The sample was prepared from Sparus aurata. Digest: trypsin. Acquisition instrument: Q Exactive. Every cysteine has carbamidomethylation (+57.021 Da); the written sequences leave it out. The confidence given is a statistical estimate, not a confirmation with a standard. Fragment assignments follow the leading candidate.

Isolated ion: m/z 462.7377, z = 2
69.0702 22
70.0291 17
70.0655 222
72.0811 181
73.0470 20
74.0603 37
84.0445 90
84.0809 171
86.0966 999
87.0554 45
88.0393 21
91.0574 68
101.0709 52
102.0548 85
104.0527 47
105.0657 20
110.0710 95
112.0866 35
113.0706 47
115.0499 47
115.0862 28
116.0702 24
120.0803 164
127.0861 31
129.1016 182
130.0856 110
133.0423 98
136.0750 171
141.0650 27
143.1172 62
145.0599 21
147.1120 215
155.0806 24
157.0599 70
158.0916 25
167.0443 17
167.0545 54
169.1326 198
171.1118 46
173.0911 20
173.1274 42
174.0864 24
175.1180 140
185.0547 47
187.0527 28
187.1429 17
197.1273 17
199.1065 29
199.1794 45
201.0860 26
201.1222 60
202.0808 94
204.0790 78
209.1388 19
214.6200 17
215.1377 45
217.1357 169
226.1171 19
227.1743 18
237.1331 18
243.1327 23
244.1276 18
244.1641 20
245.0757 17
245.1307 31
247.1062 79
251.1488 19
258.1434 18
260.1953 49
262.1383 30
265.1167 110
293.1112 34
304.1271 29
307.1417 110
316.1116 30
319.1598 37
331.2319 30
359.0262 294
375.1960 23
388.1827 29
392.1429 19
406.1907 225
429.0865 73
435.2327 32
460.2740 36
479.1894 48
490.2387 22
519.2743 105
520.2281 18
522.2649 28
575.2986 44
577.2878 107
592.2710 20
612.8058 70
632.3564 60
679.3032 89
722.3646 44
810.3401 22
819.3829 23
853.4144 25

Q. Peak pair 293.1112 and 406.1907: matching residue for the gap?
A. The gap equals 113.0795 and corresponds to leucine or isoleucine (L/I), which has a residue mass of 113.0841.

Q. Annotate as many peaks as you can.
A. [(147.11, "y1"), (262.14, "y2"), (319.16, "y3"), (632.36, "y6"), (293.11, "b2"), (406.19, "b3"), (519.27, "b4"), (129.10, "y1-H2O"), (130.09, "y1-NH3"), (244.13, "y2-H2O"), (388.18, "b3-H2O"), (102.05, "a1"), (265.12, "a2"), (258.14, "internal ISG"), (84.04, "immonium E-H2O"), (84.08, "immonium K-NH3"), (86.10, "immonium L/I"), (88.04, "immonium D"), (136.08, "immonium Y")]

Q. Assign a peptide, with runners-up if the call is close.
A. EYLISGDK, probability 99%
Likely also present: SNFDEALK (2+), giving b2 202.08, y2 260.20, y3 331.23, y4 460.27, y5 575.30, y6 722.36